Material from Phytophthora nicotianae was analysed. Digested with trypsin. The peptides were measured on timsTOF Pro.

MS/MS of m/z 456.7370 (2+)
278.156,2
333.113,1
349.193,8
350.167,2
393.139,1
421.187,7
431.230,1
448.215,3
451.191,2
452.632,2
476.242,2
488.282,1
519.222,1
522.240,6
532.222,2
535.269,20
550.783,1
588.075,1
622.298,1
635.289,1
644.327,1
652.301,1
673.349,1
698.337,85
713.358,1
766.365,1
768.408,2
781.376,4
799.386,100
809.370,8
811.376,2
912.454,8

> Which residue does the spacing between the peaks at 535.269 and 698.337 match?
The gap equals 163.068 and corresponds to tyrosine (Y), which has a residue mass of 163.063.

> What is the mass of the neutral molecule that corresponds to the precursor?
By the relation M = (m/z − 1.00728) × 2, M is 911.459 Da.

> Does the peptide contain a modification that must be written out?
Modifications to report: none.

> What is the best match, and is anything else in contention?
LTYWAMK, 0.99

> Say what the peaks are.
278.156 -> y2 | 349.193 -> y3 | 421.187 -> int. YWA | 522.240 -> int. TYWA | 535.269 -> y4 | 698.337 -> y5 | 766.365 -> b6 | 781.376 -> y6-H2O | 799.386 -> y6

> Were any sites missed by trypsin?
Count: 0.

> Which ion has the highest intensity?
m/z: 799.386 | Ion: y6 | Description: the last 6 residues (TYWAMK), charge 1+